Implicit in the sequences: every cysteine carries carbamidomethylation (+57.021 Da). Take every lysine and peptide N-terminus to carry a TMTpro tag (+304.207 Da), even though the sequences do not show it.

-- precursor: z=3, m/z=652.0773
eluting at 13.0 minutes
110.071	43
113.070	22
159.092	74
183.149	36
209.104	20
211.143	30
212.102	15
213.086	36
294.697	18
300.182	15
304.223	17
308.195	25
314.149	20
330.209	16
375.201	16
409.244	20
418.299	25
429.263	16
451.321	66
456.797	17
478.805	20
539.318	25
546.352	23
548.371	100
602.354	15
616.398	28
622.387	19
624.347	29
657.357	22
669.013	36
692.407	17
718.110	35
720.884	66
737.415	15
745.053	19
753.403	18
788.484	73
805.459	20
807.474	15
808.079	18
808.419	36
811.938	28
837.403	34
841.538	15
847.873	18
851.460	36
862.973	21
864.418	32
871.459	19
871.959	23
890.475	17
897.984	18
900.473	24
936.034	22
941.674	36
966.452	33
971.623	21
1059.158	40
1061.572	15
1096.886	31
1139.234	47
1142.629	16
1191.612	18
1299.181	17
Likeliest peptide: IQLEPLPPLTPK
Certainty: 99%
Competing matches: nothing close
Precursor mass error: -3.0 ppm; Intensity explained: 18%; Bonds covered: 6 of 11; Organism: Homo sapiens; Precursor neutral mass: 1953.210 Da
Assignments:
ion	m/z
b1	418.299
y1	451.321
y6^2	478.805
b2	546.352
y2	548.371
b4	788.484
y5-H2O	841.538

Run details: Species: Homo sapiens. Experimental condition: run type: fraction series; material: spinal cord tissue; extract: high-pH reversed-phase peptide fraction; fraction: 25. Proteins were proteolysed with trypsin. For these measurements the instrument was Orbitrap Astral and fragmentation was done by HCD.